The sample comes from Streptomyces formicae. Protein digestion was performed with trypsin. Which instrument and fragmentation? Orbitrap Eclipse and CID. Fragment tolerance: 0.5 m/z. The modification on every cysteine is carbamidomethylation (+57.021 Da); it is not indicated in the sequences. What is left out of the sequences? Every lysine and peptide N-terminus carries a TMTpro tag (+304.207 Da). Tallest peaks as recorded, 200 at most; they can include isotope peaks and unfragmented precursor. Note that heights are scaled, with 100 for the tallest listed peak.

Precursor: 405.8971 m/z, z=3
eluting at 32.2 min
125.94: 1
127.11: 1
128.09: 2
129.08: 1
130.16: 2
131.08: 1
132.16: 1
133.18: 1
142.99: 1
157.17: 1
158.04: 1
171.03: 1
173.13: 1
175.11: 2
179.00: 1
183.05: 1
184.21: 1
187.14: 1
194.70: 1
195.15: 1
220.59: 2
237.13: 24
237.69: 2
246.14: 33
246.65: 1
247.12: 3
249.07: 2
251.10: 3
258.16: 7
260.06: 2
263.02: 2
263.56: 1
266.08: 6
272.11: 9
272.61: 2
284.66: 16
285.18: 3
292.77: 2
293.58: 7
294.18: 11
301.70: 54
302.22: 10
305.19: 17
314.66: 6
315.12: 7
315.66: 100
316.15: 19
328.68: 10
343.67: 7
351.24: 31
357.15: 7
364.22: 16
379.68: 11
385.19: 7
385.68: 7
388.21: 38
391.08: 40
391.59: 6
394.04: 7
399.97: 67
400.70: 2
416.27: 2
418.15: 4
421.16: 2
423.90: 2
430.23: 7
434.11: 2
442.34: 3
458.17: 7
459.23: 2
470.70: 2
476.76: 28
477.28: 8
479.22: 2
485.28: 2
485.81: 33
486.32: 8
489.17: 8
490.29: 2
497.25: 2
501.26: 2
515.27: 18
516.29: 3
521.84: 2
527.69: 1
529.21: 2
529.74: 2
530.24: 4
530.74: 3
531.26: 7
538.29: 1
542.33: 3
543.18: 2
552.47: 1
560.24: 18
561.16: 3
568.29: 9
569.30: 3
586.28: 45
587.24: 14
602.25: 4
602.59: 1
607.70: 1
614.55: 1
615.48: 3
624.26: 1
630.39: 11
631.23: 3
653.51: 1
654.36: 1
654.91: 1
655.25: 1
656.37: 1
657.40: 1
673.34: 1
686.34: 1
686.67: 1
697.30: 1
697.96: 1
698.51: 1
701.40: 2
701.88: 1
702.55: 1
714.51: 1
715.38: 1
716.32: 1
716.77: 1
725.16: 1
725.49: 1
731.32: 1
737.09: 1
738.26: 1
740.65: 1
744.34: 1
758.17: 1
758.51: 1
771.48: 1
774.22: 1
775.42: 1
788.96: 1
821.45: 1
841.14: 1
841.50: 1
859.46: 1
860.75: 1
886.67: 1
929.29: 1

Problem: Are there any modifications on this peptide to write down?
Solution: Negative.

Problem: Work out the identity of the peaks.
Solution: y2+ (246.14), y4+ (418.15), y5+ (489.17), y6+ (560.24), y8++ (388.21), b1+ (442.34), b4++ (364.22), b7++ (485.81), b5-H2O++ (391.08), b7-H2O++ (476.76), a2+ (515.27), y5+ 13C (490.29), y6+ 13C (561.16)

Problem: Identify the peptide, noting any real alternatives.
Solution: HTLAAGDAR
Match probability: 99%
Runners-up: none found

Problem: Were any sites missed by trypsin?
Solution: None.